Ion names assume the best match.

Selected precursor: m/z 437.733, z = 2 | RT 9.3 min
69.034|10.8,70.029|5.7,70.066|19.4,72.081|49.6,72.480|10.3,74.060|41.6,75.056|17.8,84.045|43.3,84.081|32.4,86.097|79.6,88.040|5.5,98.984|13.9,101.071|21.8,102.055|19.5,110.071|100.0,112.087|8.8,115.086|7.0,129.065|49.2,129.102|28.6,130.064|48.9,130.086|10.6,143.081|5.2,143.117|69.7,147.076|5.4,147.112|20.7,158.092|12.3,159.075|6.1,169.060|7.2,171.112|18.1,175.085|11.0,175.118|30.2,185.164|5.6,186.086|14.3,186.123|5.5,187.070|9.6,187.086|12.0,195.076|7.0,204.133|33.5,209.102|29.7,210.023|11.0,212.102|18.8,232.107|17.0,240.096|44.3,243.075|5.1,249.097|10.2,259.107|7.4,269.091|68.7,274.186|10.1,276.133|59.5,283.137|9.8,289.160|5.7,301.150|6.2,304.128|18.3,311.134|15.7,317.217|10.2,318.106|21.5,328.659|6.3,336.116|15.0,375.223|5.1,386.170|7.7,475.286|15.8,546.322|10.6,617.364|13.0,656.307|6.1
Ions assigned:
147.112 → y1
204.133 → y2
317.217 → y3
475.286 → y5
546.322 → y6
617.364 → y7
129.102 → y1-H2O
130.086 → y1-NH3
186.123 → y2-H2O
240.096 → b2-H2O
311.134 → b3-H2O
102.055 → a1
301.150 → a3
84.045 → immonium E-H2O
84.081 → immonium K-NH3
86.097 → immonium L/I
101.071 → immonium Q
Proposed sequence: EQAASALGK, high, 99%
Mods: none | Formula: C36H63N11O14 | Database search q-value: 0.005 | Protein's organism: Nitrospira moscoviensis | Measured neutral mass: 873.451 Da | Order not fixed by the main ion series: E1-Q2, S5-A6

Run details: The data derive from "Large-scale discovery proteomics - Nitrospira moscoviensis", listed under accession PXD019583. The biological material was derived from Nitrospira moscoviensis. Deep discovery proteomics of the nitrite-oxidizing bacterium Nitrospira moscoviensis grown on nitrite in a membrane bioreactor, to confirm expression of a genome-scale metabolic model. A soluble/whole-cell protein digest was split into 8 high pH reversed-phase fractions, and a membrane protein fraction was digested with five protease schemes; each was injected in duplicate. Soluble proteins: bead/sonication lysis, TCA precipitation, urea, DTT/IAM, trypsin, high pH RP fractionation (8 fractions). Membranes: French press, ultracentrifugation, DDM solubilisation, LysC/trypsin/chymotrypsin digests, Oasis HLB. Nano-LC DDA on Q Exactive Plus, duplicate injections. Conditions of this sample: run type: fraction series; strain: M-1; genome: NZ_CP011801.1; material: cells; medium: NOB mineral salts medium with nitrite; setting: membrane bioreactor, steady state; extract: soluble protein fraction, high pH reversed-phase fractionated; fraction: high pH fraction 1. Proteolytic enzyme: trypsin.